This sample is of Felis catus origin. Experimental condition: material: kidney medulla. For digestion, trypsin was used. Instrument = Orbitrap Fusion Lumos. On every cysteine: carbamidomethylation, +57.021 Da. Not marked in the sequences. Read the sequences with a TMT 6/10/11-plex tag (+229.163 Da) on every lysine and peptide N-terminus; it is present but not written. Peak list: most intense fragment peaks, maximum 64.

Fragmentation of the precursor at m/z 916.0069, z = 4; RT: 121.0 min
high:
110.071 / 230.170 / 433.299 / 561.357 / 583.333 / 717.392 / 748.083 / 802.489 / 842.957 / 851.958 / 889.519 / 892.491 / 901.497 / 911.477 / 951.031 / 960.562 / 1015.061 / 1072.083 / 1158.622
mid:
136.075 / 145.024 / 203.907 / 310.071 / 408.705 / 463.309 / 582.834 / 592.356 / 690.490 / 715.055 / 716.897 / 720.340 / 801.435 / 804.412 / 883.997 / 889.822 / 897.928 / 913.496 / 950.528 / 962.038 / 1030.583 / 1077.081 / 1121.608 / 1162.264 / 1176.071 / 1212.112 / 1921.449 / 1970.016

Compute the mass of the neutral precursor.
3659.998 Da, calculated as (m/z − 1.00728) × 4.

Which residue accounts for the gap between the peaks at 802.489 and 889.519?
The match is serine (S): gap 87.030, residue mass 87.032.

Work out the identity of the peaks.
463.309 -> y2 +SK, 592.356 -> y3 +E, 802.489 -> y5 +PL, 889.519 -> y6 +S, 960.562 -> y7 +A, 1030.583 -> y18++, 583.333 -> b6++, 717.392 -> b9++ +PGN, 801.435 -> b11++ +PA, 851.958 -> b12++ +T, 901.497 -> b13++ +V, 951.031 -> b14++ +V, 1015.061 -> b15++ +Q, 1072.083 -> b16++ +N, 1121.608 -> b17++ +V, 842.957 -> b12-H2O++, 892.491 -> b13-H2O++, 136.075 -> imm Y, 230.170 -> whole tag

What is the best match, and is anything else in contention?
TGQEYKPGNPATVVQNVSSVSVASPLESK [secure, 99%]

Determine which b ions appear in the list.
b6, b9, b11, b12, b13, b14, b15, b16 and b17.

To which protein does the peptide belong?
Glutamate--tRNA ligase (EPRS1, A0ABI7W2Q3), residues 802 to 830.

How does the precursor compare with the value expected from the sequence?
The expected m/z is 916.0067, making the error +0.2 ppm.